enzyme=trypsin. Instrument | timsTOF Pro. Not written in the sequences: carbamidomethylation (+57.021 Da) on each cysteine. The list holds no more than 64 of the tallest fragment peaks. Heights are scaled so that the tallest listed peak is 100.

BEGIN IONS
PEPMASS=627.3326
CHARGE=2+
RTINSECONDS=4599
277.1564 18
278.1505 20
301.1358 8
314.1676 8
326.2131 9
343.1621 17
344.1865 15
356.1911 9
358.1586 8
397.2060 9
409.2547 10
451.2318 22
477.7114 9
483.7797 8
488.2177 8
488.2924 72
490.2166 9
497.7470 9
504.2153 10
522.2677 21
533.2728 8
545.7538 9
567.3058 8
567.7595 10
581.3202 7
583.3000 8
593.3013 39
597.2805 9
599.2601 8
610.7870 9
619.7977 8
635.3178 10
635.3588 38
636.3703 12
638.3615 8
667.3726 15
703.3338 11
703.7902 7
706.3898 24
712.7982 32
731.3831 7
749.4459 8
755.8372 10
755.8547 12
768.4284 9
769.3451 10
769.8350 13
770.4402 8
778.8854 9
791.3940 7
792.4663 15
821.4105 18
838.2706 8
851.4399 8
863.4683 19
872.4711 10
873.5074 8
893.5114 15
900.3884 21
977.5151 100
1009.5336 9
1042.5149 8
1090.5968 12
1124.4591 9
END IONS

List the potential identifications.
{"YLNDIFPIMK": "confident, 99%"}

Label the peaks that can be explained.
277.16 b2; 278.15 y2; 343.16 int. LND; 488.22 b4-H2O; 488.29 y4; 635.36 y5; 863.47 y7; 977.52 y8; 1090.60 y9
Looks chimeric with: YHIDCTHPVEDGIFDLAAFER (4+), giving 451.23 y3; 522.27 y4; 593.30 y5; 706.39 y6; 821.41 y7